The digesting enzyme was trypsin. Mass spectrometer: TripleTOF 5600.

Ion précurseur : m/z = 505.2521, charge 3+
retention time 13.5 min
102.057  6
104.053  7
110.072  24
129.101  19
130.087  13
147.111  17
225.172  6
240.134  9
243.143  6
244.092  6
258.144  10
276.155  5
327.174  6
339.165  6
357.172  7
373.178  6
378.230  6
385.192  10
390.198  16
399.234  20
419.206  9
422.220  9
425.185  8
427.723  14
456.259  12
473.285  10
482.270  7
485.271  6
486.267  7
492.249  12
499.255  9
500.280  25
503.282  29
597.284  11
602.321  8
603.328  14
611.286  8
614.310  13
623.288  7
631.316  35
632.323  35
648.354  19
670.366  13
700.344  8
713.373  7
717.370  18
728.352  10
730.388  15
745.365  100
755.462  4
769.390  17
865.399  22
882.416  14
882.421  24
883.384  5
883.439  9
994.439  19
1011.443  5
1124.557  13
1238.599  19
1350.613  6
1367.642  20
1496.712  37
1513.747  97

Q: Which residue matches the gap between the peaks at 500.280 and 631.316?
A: The residue mass of methionine (M) is 131.040, which matches the gap of 131.036.

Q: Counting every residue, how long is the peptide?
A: The peptide is 12 residues long.

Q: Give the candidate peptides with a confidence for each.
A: RLETMNHELNEK 99%

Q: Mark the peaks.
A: immonium M at 104.053, immonium H at 110.072, y1-H2O at 129.101, y1-NH3 at 130.087, y1 at 147.111, y4-H2O 2+ at 243.143, internal-NE at 244.092, y2-H2O at 258.144, y2 at 276.155, y3-NH3 at 373.178, y6 2+ at 385.192, y3 at 390.198, b3 at 399.234, b4-H2O at 482.270, y4-H2O at 485.271, precursor-H2O 3+ at 499.255, b4 at 500.280, y4 at 503.282, a5 at 603.328, b10-NH3 2+ at 611.286, y5-H2O at 614.310, b5 at 631.316, y5 at 632.323, a6 at 717.370, b6-NH3 at 728.352, b6 at 745.365, y6 at 769.390, b7-NH3 at 865.399, b7 at 882.421, y7 at 883.439, b8-NH3 at 994.439, b9 at 1124.557, b10 at 1238.599, b11-NH3 at 1350.613, b11 at 1367.642, precursor at 1513.747

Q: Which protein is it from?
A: Keratin, type I cytoskeletal 47 kDa-like (LOC109084323, A0A9Q9ZTU0), residues 147 to 158 (not unique: other genes encoding it, 6).

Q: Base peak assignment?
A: Ion b6 is the peak at m/z 745.365: the first 6 residues (RLETMN), charge 1+.

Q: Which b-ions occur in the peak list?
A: b3, b4, b5, b6, b7, b9, b10 and b11.